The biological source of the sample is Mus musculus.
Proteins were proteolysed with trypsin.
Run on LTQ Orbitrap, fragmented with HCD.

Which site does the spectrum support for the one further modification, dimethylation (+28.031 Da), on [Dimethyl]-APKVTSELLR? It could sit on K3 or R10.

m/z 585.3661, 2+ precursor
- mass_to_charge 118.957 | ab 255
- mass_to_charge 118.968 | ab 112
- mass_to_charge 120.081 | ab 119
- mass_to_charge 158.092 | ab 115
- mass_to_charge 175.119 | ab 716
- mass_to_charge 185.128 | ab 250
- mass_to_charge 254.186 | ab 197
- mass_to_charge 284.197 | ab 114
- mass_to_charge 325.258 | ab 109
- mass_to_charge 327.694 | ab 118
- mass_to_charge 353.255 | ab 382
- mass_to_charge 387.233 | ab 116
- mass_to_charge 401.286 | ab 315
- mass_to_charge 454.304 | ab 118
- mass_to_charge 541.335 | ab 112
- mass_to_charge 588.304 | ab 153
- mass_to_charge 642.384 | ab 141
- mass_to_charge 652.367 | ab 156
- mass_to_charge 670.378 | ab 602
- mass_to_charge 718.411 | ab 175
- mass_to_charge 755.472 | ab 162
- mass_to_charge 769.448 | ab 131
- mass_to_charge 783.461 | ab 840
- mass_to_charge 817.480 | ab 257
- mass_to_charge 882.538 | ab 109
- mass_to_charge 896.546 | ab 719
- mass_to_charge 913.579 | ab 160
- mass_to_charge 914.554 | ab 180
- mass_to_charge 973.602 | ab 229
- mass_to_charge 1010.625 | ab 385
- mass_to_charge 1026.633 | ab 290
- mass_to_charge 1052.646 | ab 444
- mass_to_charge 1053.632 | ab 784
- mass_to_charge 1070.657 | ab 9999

Assigned site K3: [Dimethyl]-APK[Dimethyl]VTSELLR. Putting the modification on K3 matches y1 at 175.119, b3 at 353.255 and y3 at 401.286; putting it on R10 does not.

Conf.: 0.90
Peak labels:
158.092  y1-NH3
175.119  y1
254.186  internal PK[Dimethyl]
325.258  a3
353.255  b3
401.286  y3
454.304  internal PK[Dimethyl]VT
541.335  internal PK[Dimethyl]VTS
670.378  internal PK[Dimethyl]VTSE
718.411  y6
769.448  b7
817.480  y7
882.538  b8
973.602  y8
1052.646  y9-H2O
1053.632  y9-NH3
1070.657  y9